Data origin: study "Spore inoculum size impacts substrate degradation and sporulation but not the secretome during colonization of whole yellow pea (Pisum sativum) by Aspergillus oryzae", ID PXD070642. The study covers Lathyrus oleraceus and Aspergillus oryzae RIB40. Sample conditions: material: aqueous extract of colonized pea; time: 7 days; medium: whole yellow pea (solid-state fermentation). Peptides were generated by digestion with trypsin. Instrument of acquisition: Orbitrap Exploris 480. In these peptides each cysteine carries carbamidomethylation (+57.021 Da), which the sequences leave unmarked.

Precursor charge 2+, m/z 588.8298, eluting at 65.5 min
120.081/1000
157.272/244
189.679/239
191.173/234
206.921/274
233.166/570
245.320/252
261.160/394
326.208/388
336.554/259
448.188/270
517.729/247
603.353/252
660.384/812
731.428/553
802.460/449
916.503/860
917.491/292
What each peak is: {"y6": 660.384, "y7": 731.428, "y8": 802.460, "y9": 916.503, "b2": 261.160, "a2": 233.166, "immonium F": 120.081}
Match: LFNAAGPFAIR
Match probability: 99%
Modified residues: none
Mass error: -0.1 ppm
Cleavages seen: 4 of 10
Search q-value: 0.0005
Observed mass: 1175.645 Da
Termini: one end was not made by the enzyme
Order not fixed by the main ion series: L1-F2, G6-R11